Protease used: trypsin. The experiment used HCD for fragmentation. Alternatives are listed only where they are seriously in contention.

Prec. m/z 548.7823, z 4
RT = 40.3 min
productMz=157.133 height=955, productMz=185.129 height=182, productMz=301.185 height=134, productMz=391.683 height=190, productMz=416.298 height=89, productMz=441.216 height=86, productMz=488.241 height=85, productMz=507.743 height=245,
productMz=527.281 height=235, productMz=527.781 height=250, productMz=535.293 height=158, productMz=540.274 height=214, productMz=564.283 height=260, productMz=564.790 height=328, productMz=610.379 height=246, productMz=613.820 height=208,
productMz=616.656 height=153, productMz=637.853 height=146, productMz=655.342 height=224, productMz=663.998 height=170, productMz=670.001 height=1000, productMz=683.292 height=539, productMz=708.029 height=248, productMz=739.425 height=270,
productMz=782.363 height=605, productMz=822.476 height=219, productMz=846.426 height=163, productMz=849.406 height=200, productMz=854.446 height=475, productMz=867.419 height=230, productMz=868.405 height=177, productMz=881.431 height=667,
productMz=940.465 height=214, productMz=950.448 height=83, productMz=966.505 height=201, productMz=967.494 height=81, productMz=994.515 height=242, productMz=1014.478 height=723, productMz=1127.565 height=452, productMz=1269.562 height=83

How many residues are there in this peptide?
The peptide is 19 residues long.

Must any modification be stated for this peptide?
Yes, it bears carbamidomethylation on C3 and carbamidomethylation on C12.

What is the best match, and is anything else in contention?
ALC[Carbamidomethyl]RPGPDVVIC[Carbamidomethyl]DEGHRIK
Confidence in the match: almost certain

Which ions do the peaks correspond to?
y17^3 670.00 | a2 157.13 | y8 1014.48 | y7 854.45 | y9 1127.57 | y9^2 isotope 564.79 | y6 739.43 | y9^2 564.28 | y5 610.38 | y8^2 507.74 | b8 867.42 | y10^2 613.82 | b8-H2O 849.41 | b2 185.13 | y15^2 846.43 | y16^3 616.66 | y3 416.30

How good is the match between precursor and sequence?
Taking 548.7820 as the calculated m/z, the error equals +0.5 ppm.

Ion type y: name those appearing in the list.
y3, y5, y6, y7, y8, y9, y10, y15, y16 and y17.

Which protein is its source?
Helicase ARIP4 (RAD54L2, Q9Y4B4), residues 451 to 469.

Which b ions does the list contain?
b2 and b8.